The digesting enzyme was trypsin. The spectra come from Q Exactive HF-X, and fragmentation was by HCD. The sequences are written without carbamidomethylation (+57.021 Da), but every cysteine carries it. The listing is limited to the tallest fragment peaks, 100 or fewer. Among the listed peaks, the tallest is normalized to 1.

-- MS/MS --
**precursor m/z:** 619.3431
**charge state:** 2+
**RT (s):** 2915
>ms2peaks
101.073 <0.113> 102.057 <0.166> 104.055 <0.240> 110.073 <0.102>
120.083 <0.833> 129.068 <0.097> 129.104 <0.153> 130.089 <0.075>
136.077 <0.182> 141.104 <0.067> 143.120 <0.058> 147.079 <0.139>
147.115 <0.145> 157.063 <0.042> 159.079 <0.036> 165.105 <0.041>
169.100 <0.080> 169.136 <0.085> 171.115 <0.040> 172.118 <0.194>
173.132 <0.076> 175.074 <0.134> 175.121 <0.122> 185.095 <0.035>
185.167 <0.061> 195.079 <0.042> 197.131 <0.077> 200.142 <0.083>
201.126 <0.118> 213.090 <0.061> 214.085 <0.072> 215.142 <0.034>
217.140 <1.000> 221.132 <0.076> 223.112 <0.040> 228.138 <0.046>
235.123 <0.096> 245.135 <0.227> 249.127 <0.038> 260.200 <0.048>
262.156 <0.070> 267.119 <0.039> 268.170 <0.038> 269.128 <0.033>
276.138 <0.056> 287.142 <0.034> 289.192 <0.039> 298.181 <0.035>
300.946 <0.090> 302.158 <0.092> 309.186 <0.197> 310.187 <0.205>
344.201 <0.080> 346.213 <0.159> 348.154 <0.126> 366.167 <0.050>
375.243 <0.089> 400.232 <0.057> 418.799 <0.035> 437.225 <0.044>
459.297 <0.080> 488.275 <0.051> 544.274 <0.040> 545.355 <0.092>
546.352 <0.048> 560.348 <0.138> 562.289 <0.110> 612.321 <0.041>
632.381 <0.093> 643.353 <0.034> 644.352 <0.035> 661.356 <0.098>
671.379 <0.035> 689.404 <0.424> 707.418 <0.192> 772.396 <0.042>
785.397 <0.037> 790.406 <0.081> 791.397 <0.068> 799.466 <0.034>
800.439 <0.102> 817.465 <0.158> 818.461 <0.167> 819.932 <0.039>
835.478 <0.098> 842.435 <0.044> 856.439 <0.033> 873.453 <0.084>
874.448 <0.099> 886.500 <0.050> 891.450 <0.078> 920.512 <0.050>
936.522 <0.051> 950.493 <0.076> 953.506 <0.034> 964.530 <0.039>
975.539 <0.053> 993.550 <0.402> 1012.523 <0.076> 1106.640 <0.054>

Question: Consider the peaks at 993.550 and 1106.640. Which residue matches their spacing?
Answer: Measured gap 113.090 versus residue mass 113.084: a match to leucine or isoleucine (L/I).

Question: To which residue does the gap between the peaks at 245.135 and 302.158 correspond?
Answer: Observed 57.023, residue mass 57.021, matched to glycine (G).

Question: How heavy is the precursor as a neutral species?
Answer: 1236.672 Da [(m/z − 1.00728) × 2].

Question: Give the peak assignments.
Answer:
| m/z | ion |
|---|---|
| 147.115 | y1 |
| 289.192 | y3 |
| 346.213 | y4 |
| 459.297 | y5 |
| 560.348 | y6 |
| 707.418 | y7 |
| 835.478 | y8 |
| 936.522 | y9 |
| 993.550 | y10 |
| 1106.640 | y11 |
| 245.135 | b2 |
| 302.158 | b3 |
| 129.104 | y1-H2O |
| 130.089 | y1-NH3 |
| 200.142 | y2-H2O |
| 201.126 | y2-NH3 |
| 689.404 | y7-H2O |
| 817.465 | y8-H2O |
| 975.539 | y10-H2O |
| 488.275 | y10-H2O²⁺ |
| 217.140 | a2 |
| 129.068 | int GA |
| 143.120 | int LG-CO |
| 159.079 | int GT |
| 171.115 | int LG |
| 197.131 | int TI-H2O |
| 215.142 | int TI |
| 221.132 | int FT-CO |
| 249.127 | int FT |
| 276.138 | int QF |
| 101.073 | immonium Q |
| 104.055 | immonium M |
| 120.083 | immonium F |
| 818.461 | y8-H2O 13C |

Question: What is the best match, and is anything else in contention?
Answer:
  MLGTQFTIGAAK (prob. 99%)
Likely also present: HPMPVVETFQGSGIISR (3+), giving y1 175.121, b2 235.123, y2 262.156, b3 366.167, b5 562.289, y6 632.381, b6 661.356, b7 790.406, b8 891.450, y9 964.530